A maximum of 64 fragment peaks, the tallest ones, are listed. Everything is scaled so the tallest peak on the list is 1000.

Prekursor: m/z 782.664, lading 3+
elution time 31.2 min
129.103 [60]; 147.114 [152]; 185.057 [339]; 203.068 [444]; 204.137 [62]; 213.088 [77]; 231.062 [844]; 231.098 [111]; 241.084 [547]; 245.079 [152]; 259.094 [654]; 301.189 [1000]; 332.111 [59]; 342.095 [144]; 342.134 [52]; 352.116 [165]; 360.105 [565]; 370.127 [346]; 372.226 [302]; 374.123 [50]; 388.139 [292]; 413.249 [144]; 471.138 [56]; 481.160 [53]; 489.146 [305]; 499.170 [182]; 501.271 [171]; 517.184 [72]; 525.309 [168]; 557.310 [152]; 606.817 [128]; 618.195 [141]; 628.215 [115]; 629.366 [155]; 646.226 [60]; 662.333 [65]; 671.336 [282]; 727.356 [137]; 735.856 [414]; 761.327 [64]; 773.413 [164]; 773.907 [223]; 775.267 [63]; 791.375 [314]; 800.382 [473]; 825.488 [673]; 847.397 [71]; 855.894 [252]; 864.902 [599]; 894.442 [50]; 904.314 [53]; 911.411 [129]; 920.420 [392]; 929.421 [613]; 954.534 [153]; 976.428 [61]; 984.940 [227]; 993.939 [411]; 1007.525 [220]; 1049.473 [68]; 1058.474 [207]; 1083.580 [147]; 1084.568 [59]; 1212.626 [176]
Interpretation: DDEEEEEEEEEEPVKEAPGK - 0.99
Modifications: none | Chemical formula: C95H144N22O47 | Monoisotopic mass: 2344.9554 Da | Explained intensity: 83% | Cleavages seen: 17 of 19 | Protein: Nucleolin (NCL, P19338)
Fragment annotation: 129.10 = y1-H2O, 147.11 = y1, 203.07 = a2, 204.14 = y2, 231.06 = b2, 231.10 = int EE-CO, 241.08 = int EE-H2O, 245.08 = int DE, 259.09 = int EE, 301.19 = y3, 332.11 = a3, 342.10 = b3-H2O, 360.11 = b3, 370.13 = int EEE-H2O, 372.23 = y4, 374.12 = int DEE, 388.14 = int EEE, 413.25 = y8^2, 471.14 = b4-H2O, 489.15 = b4, 501.27 = y5, 517.18 = int EEEE, 525.31 = int PVKEA, 606.82 = y11^2, 618.20 = b5, 629.37 = y6, 662.33 = y12-H2O^2, 671.34 = y12^2, 735.86 = y13^2, 791.38 = y14-H2O^2, 800.38 = y14^2, 825.49 = y8, 855.89 = y15-H2O^2, 864.90 = y15^2, 920.42 = y16-H2O^2, 929.42 = y16^2, 954.53 = y9, 984.94 = y17-H2O^2, 993.94 = y17^2, 1049.47 = y18-H2O^2, 1058.47 = y18^2, 1083.58 = y10, 1212.63 = y11

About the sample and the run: Sample organism: Homo sapiens. These are HCD spectra.